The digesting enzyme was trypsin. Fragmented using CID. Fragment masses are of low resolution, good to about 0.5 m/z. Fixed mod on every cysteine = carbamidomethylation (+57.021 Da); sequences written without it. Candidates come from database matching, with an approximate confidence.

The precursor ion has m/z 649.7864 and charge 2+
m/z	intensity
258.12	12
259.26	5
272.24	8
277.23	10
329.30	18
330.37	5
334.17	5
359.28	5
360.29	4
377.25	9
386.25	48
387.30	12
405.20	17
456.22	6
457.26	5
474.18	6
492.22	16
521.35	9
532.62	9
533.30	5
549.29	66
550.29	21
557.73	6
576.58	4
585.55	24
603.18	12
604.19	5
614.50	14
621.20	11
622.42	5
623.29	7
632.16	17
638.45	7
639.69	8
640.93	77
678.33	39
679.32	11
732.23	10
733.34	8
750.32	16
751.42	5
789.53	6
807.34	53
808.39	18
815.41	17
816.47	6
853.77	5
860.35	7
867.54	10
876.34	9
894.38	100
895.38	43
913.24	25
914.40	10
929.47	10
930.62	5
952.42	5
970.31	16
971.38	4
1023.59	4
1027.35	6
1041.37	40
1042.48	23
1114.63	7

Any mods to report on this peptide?
No modification to report.

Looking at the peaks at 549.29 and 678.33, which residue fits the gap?
They sit 129.04 apart, and that matches glutamate (E) (residue mass 129.04).

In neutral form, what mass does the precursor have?
Subtract 1.00728 from the m/z and multiply the result by 2: 1297.558 Da.

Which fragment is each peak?
y(2)+ 272.24
y(3)+ 329.30
y(4)+ 386.25
y(5)+ 549.29
y(6)+ 678.33
y(7)+ 807.34
y(8)+ 894.38
y(9)+ 1041.37
y(9)++ 521.35
y(11)++ 614.50
b(3)+ 258.12
b(4)+ 405.20
b(5)+ 492.22
b(6)+ 621.20
b(7)+ 750.32
b(8)+ 913.24
b(9)+ 970.31
b(10)+ 1027.35
y(9)-H2O+ 1023.59
b(5)-H2O+ 474.18
b(6)-H2O+ 603.18
b(7)-H2O+ 732.23
b(9)-H2O+ 952.42
a(4)+ 377.25
precursor-H2O++ 640.93
y(4)+ isotope 387.30
y(5)+ isotope 550.29
b(6)-H2O+ isotope 604.19
y(6)+ isotope 679.32
b(7)+ isotope 751.42
y(7)+ isotope 808.39
y(8)+ isotope 895.38
b(8)+ isotope 914.40
b(9)+ isotope 971.38
y(9)+ isotope 1042.48

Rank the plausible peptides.
#1 AGEFSEEYGGPR	secure